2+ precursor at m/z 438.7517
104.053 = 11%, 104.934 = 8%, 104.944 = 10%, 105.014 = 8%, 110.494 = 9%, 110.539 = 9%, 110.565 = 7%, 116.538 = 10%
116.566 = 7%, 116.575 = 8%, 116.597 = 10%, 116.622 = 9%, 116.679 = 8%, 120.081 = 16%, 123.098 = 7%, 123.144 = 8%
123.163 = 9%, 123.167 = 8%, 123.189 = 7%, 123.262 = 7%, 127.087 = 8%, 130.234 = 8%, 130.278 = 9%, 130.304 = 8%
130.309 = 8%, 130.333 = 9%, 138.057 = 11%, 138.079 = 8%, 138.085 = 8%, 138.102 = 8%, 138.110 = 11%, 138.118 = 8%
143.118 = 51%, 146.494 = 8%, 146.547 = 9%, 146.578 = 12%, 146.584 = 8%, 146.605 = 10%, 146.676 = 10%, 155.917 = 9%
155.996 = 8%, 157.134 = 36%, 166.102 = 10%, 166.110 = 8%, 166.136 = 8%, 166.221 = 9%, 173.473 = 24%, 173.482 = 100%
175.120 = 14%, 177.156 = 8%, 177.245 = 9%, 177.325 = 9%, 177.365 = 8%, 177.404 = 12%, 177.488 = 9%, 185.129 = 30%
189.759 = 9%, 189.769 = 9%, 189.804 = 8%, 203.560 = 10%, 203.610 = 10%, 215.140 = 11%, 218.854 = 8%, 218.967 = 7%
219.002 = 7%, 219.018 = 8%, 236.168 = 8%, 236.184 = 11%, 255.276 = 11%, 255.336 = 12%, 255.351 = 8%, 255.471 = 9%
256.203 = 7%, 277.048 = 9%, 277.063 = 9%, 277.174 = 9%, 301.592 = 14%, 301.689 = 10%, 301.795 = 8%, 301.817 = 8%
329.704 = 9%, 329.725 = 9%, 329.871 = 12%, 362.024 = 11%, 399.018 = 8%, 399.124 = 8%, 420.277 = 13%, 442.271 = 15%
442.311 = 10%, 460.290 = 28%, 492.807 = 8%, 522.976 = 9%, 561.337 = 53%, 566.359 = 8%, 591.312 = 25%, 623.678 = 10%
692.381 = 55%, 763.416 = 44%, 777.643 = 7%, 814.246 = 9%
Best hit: LAMTATIR
Confidence: 0.98
Formula: C37H69N11O11S | Theoretical neutral mass: 875.4899 Da | Intensity explained: 21% | Protein match: fructose-bisphosphate aldolase (fba, Q72A54) | Taxon: Nitratidesulfovibrio vulgaris | Precursor neutral mass: 875.489 Da
Fragment ions: 175.120 [y(1)] | 460.290 [y(4)] | 561.337 [y(5)] | 692.381 [y(6)] | 763.416 [y(7)] | 185.129 [b(2)] | 157.134 [a(2)] | 104.053 [imm(M)]

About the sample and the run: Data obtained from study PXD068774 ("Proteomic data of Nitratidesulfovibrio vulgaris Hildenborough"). The material is from Nitratidesulfovibrio vulgaris str. Hildenborough. The proteins underwent trypsin digestion. Recorded with HCD fragmentation (instrument: Orbitrap Fusion).